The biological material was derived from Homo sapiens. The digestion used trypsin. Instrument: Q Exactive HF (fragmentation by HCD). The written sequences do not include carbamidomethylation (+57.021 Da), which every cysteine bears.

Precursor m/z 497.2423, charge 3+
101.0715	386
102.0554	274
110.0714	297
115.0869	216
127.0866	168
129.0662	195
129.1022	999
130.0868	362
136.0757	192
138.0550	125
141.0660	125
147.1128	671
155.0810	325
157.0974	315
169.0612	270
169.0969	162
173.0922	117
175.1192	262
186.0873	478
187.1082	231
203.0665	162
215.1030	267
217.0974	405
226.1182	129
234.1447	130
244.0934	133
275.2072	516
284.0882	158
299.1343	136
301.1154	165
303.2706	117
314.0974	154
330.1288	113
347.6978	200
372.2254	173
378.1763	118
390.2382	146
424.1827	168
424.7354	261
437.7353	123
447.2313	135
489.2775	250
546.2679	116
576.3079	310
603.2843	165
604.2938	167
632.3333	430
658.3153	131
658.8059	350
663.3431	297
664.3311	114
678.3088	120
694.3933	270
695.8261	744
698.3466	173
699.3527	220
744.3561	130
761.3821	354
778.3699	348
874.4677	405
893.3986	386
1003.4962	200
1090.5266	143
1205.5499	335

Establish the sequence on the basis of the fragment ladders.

In neutral form, the 3+ precursor at m/z 497.2423 has a mass of 1488.705 Da.

We read the y series from the C-terminus, starting from water plus a proton (19.018):
y1 147.1128: +128.0950 = K
y2 275.2072: +128.0944 = K
y3 390.2382: +115.0310 = D
y5 632.3333: +242.0951 = tentatively N + Q, order unknown
y6 761.3821: +129.0488 = E
y7 874.4677: +113.0856 = L/I
y8 1003.4962: +129.0285 = E
y9 1090.5266: +87.0304 = S
y10 1205.5499: +115.0233 = D
What is left from the last y ion to MH+: 284.16 = tentatively Q + R, order unknown

Reading, N- to C-terminus: [284.16]DSELE[242.0951]DKK (unresolved stretches are given as masses). L = Leu or Ile.

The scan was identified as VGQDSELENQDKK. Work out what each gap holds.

The gap of 284.16 is VGQ, calculated 284.148.
The gap of 242.0951 is NQ, calculated 242.102.
Total: 1488.706 Da calculated, 1488.705 Da from the precursor.

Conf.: very high
Fragment ions: imm. Q (101.0715), imm. E (102.0554), a2 (129.1022), y1-NH3 (130.0868), y1 (147.1128), b2 (157.0974), internal GQ (186.0873), y3-NH3 2+ (187.1082), internal DS (203.0665), internal QD (244.0934), y2 (275.2072), internal GQD (301.1154), y3-H2O (372.2254), y3 (390.2382), y7 2+ (437.7353), y10 2+ (603.2843), y5 (632.3333), y11-H2O 2+ (658.3153), y11-NH3 2+ (658.8059), y12 2+ (695.8261), y6-NH3 (744.3561), y6 (761.3821), y7 (874.4677), y8 (1003.4962), y9 (1090.5266), y10 (1205.5499)